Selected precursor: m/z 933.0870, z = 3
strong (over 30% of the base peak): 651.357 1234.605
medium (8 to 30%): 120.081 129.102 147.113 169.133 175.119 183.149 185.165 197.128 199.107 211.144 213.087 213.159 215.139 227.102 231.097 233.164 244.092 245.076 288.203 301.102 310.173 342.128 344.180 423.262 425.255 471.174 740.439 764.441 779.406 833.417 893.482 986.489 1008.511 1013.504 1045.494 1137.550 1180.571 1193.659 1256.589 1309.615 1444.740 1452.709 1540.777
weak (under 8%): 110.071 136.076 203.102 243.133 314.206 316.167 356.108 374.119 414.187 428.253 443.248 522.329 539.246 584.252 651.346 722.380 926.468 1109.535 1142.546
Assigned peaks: immonium H = 110.071, immonium F = 120.081, y1 = 175.119, a2 = 233.164, y2 = 288.203, int PED = 342.128, int EED-H2O = 356.108, int EED = 374.119, int DEEP = 471.174, int PEDEL = 584.252, y5 = 651.357, y6 = 764.441, y7 = 893.482, y8 = 1008.511, y9 = 1137.550, y10 = 1234.605, y12 = 1444.740
Proposed sequence: LFDQW[Dioxidation]EEDEEPLPEDELPEHLR [35%]

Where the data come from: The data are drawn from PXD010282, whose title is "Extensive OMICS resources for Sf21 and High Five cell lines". Species in the dataset: Spodoptera frugiperda and Trichoplusia ni. Sample conditions: strain: Sf21; material: cells; extract: tryptic peptides, high pH reversed-phase prefractionated; method: MaxQuant Andromeda peak list, HCD FTMS. The protease used was trypsin. Charge deconvolution was applied to those fragments whose charge was readable.